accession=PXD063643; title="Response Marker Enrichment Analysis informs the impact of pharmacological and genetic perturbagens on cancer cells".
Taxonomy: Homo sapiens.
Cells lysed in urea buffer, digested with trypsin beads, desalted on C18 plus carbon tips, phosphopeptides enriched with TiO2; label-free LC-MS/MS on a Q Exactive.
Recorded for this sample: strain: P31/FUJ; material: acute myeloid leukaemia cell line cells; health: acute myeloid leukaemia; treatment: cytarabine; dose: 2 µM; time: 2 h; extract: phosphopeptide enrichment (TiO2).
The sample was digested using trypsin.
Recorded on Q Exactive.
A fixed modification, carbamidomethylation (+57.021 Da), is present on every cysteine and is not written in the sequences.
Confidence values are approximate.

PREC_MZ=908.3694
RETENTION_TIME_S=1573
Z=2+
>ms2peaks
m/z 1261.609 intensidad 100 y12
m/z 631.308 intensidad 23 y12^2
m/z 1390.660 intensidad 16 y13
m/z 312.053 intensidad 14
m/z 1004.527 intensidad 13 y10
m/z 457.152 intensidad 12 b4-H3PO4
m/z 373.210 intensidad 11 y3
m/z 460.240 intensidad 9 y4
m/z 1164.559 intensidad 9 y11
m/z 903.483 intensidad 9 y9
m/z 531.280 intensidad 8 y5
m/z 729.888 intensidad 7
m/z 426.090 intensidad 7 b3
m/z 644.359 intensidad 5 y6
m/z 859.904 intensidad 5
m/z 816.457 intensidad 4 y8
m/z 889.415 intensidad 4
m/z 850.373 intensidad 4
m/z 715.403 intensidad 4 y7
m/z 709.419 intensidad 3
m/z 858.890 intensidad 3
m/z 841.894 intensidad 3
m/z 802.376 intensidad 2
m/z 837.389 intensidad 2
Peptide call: S(ph)EEEPCTSTAIASPEK (confident, 99%)
Modified residues: phosphorylation on S1
Molecular formula: C70H115N18O34PS
Mass error: -2.1 ppm
Bonds covered: 11 of 15
From protein: Nucleolar protein 58 (NOP58, Q9Y2X3)
Protein positions: 502-517
Taxon: Homo sapiens
Observed mass: 1814.724 Da
Cleavage: one end was not made by the enzyme
Order not shown by the fragments: S1-E3, P14-K16